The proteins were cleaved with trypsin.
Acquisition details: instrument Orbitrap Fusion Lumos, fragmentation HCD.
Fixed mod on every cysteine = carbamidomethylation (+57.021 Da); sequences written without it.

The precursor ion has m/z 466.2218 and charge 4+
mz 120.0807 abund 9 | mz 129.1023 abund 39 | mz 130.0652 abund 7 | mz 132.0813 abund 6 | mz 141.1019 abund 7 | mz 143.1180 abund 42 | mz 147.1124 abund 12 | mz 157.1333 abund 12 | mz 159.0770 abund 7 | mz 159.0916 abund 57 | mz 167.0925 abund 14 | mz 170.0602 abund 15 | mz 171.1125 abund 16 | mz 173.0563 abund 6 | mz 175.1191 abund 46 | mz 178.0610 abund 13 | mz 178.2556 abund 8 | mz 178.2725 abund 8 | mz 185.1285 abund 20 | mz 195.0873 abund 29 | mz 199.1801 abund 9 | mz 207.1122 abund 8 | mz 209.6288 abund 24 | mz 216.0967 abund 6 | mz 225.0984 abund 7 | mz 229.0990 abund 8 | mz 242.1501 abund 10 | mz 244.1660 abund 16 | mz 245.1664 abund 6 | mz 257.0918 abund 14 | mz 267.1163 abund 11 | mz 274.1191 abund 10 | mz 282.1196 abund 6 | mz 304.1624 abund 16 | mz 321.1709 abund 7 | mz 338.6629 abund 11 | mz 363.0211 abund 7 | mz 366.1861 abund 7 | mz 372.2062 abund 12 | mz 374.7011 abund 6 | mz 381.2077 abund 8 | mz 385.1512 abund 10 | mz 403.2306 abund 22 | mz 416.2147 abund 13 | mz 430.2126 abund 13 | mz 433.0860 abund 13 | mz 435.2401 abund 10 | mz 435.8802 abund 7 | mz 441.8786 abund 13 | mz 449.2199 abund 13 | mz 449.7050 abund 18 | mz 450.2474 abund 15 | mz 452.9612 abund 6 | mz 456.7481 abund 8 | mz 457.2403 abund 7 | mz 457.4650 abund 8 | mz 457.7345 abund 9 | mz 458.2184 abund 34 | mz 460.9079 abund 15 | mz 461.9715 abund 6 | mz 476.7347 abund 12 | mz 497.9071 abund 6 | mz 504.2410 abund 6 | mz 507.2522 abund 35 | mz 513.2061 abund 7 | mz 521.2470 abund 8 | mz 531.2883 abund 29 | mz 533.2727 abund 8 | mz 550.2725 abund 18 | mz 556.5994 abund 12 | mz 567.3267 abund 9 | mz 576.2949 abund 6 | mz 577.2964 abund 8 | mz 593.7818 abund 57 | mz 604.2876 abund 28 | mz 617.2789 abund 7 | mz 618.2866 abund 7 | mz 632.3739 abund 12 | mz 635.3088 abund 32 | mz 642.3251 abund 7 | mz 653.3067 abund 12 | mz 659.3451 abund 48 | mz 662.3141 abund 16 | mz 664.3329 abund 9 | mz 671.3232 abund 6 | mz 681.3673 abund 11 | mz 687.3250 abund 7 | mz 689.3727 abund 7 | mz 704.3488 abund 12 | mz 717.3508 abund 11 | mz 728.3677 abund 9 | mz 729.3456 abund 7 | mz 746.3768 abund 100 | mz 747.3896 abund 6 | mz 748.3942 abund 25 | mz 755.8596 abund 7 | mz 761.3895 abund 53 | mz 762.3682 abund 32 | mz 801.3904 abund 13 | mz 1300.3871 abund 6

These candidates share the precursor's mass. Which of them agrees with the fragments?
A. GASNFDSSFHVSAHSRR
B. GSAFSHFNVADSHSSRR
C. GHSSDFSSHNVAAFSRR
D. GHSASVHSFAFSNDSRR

The answer is D. b and y ions matched in the spectrum: 3 for A, 4 for B, 5 for C and 12 for D.

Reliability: 0.99
Peak identities:
  120.0807 imm. F
  167.0925 a2
  175.1191 y1
  195.0873 b2
  209.6288 y3++
  282.1196 b3
  338.6629 b7++
  441.8786 y11+++
  461.9715 precursor-NH3++++
  476.7347 y8++
  521.2470 b6-H2O
  533.2727 y4
  550.2725 y9++
  556.5994 y15+++
  593.7818 y10++
  653.3067 y11-H2O++
  662.3141 y11++